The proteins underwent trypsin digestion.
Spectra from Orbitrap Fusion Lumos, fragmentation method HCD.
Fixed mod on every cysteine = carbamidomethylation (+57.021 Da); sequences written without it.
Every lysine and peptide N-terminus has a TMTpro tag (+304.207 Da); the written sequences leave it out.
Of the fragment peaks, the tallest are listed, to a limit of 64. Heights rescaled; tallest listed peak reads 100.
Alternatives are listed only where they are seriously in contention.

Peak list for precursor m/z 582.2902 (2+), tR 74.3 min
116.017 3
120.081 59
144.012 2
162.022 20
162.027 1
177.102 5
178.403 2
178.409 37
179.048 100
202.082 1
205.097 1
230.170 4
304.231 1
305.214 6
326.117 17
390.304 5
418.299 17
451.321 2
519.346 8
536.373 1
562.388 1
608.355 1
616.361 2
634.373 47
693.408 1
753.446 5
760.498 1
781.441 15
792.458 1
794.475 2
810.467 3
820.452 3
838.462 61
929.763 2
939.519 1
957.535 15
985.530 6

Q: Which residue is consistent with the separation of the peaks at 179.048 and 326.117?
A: Between the peaks lies a gap of 147.069, matching phenylalanine (F), for which the residue mass is 147.068.

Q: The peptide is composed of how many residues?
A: The peptide has 7 residues.

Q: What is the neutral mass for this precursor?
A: 1162.566 Da, from (m/z − 1.00728) × 2.

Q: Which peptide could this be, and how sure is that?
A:
* LTDFGFC [very high, 99%]

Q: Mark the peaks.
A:
179.048  y1
838.462  b5
120.081  F immonium
634.373  b3
418.299  b1
326.117  y2
957.535  a6
781.441  b4
519.346  b2
985.530  b6
305.214  whole tag
390.304  a1
753.446  a4
177.102  int FG-CO
820.452  b5-H2O
810.467  a5
616.361  b3-H2O
205.097  int FG